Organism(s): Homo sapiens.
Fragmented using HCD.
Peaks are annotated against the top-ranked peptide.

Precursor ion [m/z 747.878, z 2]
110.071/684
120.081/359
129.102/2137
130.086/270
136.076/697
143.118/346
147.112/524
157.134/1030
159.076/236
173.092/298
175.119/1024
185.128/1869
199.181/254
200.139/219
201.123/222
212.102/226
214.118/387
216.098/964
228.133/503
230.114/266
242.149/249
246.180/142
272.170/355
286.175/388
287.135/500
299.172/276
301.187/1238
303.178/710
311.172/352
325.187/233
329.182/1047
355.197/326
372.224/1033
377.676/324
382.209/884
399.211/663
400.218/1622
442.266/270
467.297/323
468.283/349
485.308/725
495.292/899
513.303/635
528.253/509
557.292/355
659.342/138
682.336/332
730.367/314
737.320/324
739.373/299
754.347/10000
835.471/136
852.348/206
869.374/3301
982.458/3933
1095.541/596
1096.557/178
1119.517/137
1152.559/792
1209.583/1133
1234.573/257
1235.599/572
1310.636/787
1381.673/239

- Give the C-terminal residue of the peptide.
  That is arginine (R).

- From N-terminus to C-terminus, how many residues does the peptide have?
  The peptide has 14 residues.

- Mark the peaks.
  y(1) +R: 175.119
y(3) +SH: 399.211
y(4) +E: 528.253
y(6) +PE: 754.347
y(7) +D: 869.374
y(8) +I: 982.458
y(9) +I: 1095.541
y(10) +G: 1152.559
y(11) +G: 1209.583
y(12) +T: 1310.636
y(13) +A: 1381.673
b(2) +IA: 185.128
b(3) +T: 286.175
b(5) +GG: 400.218
b(6) +I: 513.303
b(11): 1096.557
y(6)-NH3: 737.320
y(7)-NH3: 852.348
y(13)-H2O²⁺: 682.336
b(4)-H2O: 325.187
b(5)-H2O: 382.209
b(6)-H2O: 495.292
a(2): 157.134
a(5): 372.224
a(6): 485.308
precursor-NH3²⁺: 739.373
internal-TG: 159.076
internal-AT: 173.092
internal-ATG-H2O: 212.102
internal-TGG: 216.098
internal-GGI: 228.133
internal-ATG: 230.114
internal-ATGG: 287.135
internal-TGGI: 329.182
Imm-H: 110.071

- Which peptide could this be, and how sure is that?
  IATGGIIDPEESHR, probability 99%